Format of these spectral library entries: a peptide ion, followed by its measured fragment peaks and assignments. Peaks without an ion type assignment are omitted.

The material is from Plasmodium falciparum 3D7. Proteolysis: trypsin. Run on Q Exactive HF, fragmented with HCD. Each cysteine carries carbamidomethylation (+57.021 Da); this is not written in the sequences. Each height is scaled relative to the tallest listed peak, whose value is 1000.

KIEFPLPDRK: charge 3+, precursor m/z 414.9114
86.097|1000 immonium L/I
101.108|38 a1
102.055|110 immonium E
112.087|67 immonium R-NH3
120.081|477 immonium F
129.102|395 y1-H2O
130.087|151 y1-NH3
147.113|155 y1
258.149|62 y4++
286.187|51 y2-NH3
303.213|190 y2
354.202|37 b3-NH3
369.187|54 int. PDR
371.229|49 b3
390.200|46 int. IEF
418.240|51 y3
490.301|88 a4
500.286|52 b4-H2O
501.269|59 y8++
515.293|537 y4
518.296|295 b4
Assignment confidence: 99%

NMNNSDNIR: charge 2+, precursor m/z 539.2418
86.097|372 immonium L/I
87.056|509 a1
88.040|1000 immonium D
104.053|766 immonium M
112.087|111 immonium R-NH3
158.093|145 y1-NH3
175.119|730 y1
218.096|701 a2
228.079|69 b2-H2O
229.064|394 b2-NH3
229.092|145 int. NN
246.091|274 b2
288.203|123 y2
385.220|119 y3-NH3
402.247|699 y3
517.274|250 y4
604.303|414 y5
700.336|96 y6-H2O
701.325|174 y6-NH3
718.351|540 y6
815.365|353 y7-NH3
832.394|816 y7
Assignment confidence: 99%

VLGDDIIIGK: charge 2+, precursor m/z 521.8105
84.081|151 immonium K-NH3
86.097|1000 immonium L/I
129.102|156 y1-H2O
130.086|86 y1-NH3
143.118|34 int. LG-CO
147.113|135 y1
171.113|22 int. LG
185.165|394 a2
186.124|31 y2-H2O
187.108|29 y2-NH3
199.181|43 int. II-CO
201.124|39 int. DI-CO
204.134|151 y2
213.160|65 b2
227.175|35 int. II
229.118|32 int. DI
288.082|107 int. GDD
317.218|145 y3
342.202|30 int. DII
344.143|26 int. DDI
401.166|222 int. LGDD
430.302|53 y4
830.460|66 y8
Assignment confidence: 99%

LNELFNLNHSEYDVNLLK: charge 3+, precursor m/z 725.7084
200.140|332 a2
211.107|447 b2-NH3
228.134|1000 b2
260.197|422 y2
327.204|103 int. VNL
340.150|308 b3-NH3
357.177|495 b3
373.279|96 y3
375.201|122 int. LFN
487.325|108 y4
586.393|160 y5
714.362|84 y12-NH3++
864.480|89 y7
1080.547|175 y9
1217.606|71 y10
Assignment confidence: 99%

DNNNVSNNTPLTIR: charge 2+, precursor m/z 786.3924
175.119|455 y1
183.148|122 int. PL-CO
202.083|96 a2
211.143|87 int. PL
212.066|127 b2-H2O
214.119|77 int. NV
215.139|72 int. LT
229.093|258 int. NN
230.078|240 b2
288.203|129 y2
312.193|67 int. TPL
326.107|71 b3-H2O
327.094|82 b3-NH3
344.120|93 b3
389.250|102 y3
441.134|108 b4-NH3
458.162|213 b4
540.199|65 b5-NH3
557.232|126 b5
582.360|83 y5-NH3
599.390|431 y5
700.437|87 y6
814.474|154 y7
928.515|144 y8
998.532|77 y9-NH3
1015.554|1000 y9
1096.622|64 y10-H2O
Assignment confidence: 99%